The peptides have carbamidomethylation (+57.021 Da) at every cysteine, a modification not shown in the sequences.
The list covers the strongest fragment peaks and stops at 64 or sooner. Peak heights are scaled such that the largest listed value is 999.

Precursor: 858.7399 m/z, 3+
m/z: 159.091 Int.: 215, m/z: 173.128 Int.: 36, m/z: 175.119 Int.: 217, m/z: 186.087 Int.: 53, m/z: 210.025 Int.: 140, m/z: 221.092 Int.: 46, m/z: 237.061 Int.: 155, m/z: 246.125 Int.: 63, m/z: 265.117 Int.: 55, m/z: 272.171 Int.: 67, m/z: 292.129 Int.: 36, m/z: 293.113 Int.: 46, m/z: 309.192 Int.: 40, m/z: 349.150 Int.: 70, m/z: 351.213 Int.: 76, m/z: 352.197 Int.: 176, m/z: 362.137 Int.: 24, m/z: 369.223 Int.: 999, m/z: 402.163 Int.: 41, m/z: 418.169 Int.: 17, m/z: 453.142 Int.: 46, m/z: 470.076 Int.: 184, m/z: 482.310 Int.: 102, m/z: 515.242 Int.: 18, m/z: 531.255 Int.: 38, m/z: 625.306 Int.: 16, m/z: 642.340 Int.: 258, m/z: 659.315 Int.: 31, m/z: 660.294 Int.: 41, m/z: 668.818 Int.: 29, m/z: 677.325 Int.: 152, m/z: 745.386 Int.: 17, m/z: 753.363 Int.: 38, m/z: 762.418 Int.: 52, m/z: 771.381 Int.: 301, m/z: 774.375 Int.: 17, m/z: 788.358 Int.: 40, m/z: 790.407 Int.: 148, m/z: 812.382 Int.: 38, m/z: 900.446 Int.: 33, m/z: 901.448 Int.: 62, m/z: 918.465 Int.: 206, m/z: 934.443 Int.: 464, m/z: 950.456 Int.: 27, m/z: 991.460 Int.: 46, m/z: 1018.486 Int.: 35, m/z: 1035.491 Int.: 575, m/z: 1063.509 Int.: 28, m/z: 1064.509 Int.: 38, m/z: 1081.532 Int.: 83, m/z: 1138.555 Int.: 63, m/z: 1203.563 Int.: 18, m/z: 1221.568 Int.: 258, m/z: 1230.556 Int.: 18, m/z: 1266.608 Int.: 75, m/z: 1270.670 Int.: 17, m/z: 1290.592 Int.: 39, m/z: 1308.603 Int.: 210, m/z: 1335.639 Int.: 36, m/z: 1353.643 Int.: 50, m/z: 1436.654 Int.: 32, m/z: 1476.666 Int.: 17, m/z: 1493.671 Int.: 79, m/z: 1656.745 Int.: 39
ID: KFTGNEIQYGQSWTYECLPPR
Estimated confidence: 99%
Modifications: only the fixed ones; Formula: C116H168N30O35S; Calculated mass: 2573.2009 Da; Matched intensity: 85%; Cleavages seen: 15 of 20; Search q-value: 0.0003; Taxon: Salmo salar; Order not shown by the fragments: K1-E6
Peak annotations: 369.223 y3, 1035.491 y8, 934.443 y7, 771.381 y6, 1221.568 y9, 642.340 y5, 175.119 y1, 159.091 Imm-W, 1308.603 y10, 918.465 b8, 352.197 y3-NH3, 677.325 b6, 790.407 b7, 482.310 y4, 1081.532 b9, 1493.671 y12, 351.213 y3-H2O, 1266.608 b11, 349.150 int(QYG), 272.171 y2, 1138.555 b10, 901.448 b8-NH3, 265.117 int(TY), 186.087 int(GQ), 762.418 a7, 1353.643 b12, 221.092 int(YG), 453.142 int(YEC), 293.113 int(YE), 402.163 int(TGNE), 660.294 b6-NH3, 1656.745 y13, 1290.592 y10-H2O, 753.363 y6-H2O, 531.255 b5-NH3, 1064.509 b9-NH3, 812.382 b14-NH3^2, 1335.639 b12-H2O, 292.129 int(QY), 1436.654 y11, 659.315 b6-H2O, 1203.563 y9-H2O, 1476.666 y12-NH3, 625.306 y5-NH3

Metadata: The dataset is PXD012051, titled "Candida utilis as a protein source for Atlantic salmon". Taxon: Salmo salar. The proteins underwent trypsin digestion. Instrument: Q Exactive.